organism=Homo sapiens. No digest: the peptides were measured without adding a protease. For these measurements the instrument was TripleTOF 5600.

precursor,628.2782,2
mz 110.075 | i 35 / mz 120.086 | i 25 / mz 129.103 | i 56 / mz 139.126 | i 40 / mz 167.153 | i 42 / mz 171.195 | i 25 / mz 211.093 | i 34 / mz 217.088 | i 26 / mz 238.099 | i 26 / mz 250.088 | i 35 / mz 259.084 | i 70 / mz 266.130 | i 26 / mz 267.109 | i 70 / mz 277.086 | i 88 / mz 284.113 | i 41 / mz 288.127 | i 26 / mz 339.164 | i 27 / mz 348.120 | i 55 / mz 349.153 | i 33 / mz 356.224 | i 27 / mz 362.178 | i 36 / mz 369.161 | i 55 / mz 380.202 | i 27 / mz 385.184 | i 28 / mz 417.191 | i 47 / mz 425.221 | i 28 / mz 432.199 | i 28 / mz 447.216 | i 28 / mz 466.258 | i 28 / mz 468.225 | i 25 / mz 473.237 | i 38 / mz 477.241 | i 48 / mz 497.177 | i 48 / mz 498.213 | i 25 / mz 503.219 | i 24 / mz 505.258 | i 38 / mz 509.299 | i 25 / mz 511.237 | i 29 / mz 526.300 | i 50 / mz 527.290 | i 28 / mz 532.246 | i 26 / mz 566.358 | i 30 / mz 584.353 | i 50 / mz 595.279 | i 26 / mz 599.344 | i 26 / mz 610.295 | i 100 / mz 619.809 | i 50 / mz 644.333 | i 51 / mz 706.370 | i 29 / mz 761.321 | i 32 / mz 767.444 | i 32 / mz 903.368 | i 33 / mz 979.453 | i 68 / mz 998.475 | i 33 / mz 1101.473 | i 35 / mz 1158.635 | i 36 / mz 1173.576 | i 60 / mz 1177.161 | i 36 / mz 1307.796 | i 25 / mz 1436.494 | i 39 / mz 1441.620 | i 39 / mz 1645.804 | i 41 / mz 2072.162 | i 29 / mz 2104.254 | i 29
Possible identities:
1. M[Oxidation]EATYINHNF | probable
Precursor error: +6.3 ppm | Cleavages seen: 3 of 9 | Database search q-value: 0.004 | Protein match: Eukaryotic translation initiation factor 3 subunit D (EIF3D, O15371) | Taxon: Homo sapiens | Order not shown by the fragments: M1-E2, T4-N7, H8-F10
Annotated peaks:
y3: 417.191
y8: 979.453
b2: 277.086
b3: 348.120